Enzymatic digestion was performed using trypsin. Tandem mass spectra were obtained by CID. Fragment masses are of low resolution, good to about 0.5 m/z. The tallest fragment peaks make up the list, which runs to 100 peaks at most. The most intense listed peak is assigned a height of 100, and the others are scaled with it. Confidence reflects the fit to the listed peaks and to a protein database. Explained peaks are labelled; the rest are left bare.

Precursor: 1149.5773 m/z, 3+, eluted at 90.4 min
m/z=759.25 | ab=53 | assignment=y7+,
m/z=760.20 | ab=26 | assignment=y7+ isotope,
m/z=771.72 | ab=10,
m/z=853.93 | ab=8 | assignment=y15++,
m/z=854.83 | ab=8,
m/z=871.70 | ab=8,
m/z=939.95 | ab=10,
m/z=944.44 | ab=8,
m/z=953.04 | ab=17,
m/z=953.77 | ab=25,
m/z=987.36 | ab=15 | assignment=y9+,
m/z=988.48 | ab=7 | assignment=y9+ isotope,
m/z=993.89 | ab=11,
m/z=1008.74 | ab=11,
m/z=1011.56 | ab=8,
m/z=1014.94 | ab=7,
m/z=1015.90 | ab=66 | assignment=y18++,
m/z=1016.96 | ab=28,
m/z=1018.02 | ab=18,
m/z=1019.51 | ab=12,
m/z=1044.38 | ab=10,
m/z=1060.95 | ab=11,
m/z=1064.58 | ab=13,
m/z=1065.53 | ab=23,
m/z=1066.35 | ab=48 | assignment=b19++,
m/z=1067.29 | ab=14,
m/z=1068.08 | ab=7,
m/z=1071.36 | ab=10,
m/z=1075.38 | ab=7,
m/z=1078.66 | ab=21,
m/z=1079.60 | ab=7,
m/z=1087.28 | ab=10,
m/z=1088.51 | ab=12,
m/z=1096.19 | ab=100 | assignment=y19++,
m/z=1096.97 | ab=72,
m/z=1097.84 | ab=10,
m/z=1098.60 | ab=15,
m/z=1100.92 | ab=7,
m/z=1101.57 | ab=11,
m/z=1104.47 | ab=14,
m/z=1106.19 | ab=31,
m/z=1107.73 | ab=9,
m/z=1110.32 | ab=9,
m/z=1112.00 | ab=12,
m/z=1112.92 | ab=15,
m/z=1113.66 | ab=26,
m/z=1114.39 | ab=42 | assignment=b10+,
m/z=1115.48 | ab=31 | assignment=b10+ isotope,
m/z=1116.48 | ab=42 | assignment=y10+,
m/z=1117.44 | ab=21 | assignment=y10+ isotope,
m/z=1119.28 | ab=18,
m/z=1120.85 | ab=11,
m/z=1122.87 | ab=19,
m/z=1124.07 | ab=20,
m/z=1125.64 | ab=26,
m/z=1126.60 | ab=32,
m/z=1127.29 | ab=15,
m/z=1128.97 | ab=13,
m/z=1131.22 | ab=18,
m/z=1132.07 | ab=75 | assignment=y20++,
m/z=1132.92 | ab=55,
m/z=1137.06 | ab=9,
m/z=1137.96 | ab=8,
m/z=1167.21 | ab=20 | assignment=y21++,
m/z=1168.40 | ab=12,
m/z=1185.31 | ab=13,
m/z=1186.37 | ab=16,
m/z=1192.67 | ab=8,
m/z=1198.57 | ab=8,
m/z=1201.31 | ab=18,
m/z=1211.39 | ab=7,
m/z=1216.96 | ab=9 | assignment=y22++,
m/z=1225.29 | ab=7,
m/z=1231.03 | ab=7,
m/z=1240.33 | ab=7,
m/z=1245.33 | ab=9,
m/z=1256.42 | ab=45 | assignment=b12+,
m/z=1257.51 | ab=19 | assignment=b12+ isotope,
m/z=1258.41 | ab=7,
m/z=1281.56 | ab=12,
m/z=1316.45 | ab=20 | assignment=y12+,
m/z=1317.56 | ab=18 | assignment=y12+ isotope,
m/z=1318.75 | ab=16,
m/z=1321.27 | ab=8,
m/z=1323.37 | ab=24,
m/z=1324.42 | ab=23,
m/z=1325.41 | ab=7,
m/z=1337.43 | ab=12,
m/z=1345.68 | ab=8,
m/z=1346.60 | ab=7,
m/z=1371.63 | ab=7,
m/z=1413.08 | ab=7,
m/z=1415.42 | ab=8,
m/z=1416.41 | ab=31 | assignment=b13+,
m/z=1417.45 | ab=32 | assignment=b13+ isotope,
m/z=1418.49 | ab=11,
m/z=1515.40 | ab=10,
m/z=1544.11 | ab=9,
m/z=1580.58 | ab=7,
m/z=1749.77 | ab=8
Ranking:
1. ELVDDLAMQVAAC(+57.02)PQVQYVSIEDIPESIVSK (prob. 0.85)
Mods: carbamidomethylation on C13
Formula: C150H244N36O52S2
Monoisotopic mass: 3445.6997 Da
Mass error: +3.0 ppm
Explained intensity: 40%
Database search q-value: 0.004
Measured neutral mass: 3445.710 Da